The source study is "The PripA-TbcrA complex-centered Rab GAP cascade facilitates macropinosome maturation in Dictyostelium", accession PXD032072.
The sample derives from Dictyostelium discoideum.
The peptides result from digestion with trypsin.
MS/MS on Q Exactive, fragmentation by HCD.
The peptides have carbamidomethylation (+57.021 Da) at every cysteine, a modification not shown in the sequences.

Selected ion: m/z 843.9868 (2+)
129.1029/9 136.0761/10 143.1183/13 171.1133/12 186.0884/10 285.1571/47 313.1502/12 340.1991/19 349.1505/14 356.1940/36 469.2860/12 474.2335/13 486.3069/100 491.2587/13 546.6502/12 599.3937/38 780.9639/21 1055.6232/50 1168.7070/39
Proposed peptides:
#1 AVNAYLNSGVVLPNKK | 90%
Modifications: none
Calculated monoisotopic mass: 1685.9465 Da
Intensity explained: 83%
Bonds covered: 7 of 15
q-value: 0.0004
Organism: Dictyostelium discoideum
Residues the ladder does not order: A1-V2, N7-V11, P13-K16
Fragment assignments: y4 = 486.3069, y5 = 599.3937, y10 = 1055.6232, y11 = 1168.7070, b2 = 171.1133, b3 = 285.1571, b4 = 356.1940, y1-H2O = 129.1029, a2 = 143.1183, internal NA = 186.0884, internal PNK = 340.1991, internal NAY = 349.1505, immonium Y = 136.0761